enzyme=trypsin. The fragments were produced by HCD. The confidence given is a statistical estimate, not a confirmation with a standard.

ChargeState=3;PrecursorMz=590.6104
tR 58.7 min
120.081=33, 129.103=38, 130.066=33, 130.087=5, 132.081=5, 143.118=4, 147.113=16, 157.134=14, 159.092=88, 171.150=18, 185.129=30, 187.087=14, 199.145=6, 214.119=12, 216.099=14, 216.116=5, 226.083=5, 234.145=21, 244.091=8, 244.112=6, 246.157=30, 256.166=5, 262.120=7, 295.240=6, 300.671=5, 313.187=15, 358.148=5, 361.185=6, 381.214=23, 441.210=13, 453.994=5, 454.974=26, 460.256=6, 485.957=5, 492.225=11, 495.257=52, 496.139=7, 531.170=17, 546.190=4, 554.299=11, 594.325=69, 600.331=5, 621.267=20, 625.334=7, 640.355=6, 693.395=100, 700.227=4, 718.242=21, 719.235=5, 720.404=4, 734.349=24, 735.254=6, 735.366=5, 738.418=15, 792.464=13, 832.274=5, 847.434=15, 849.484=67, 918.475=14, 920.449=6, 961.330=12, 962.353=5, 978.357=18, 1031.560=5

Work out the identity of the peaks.
147.113 = y1 +K; 234.145 = y2 +S; 381.214 = y3 +F; 495.257 = y4 +N; 594.325 = y5 +V; 693.395 = y6 +V; 792.464 = y7 +V; 849.484 = y8 +G; 244.091 = b2 +NE; 531.170 = b5 +GDD; 735.254 = b7 +FG; 978.357 = b9 +WG; 129.103 = y1-H2O; 130.087 = y1-NH3; 226.083 = b2-H2O; 961.330 = b9-NH3; 216.099 = a2; 171.150 = internal-VV-CO; 199.145 = internal-VV; 214.119 = internal-VN; 256.166 = internal-GVV; 262.120 = internal-NF; 313.187 = internal-VVN; 361.185 = internal-VNF; 460.256 = internal-VVNF; 120.081 = imm(F); 159.092 = imm(W)

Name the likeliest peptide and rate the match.
NEGDDFGWGVVVNFSK
Probability: 0.99

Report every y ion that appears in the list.
y1, y2, y3, y4, y5, y6, y7 and y8.

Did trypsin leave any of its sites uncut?
None were missed.

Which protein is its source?
Exosome RNA helicase MTR4 (MTREX, P42285), residues 664 to 679.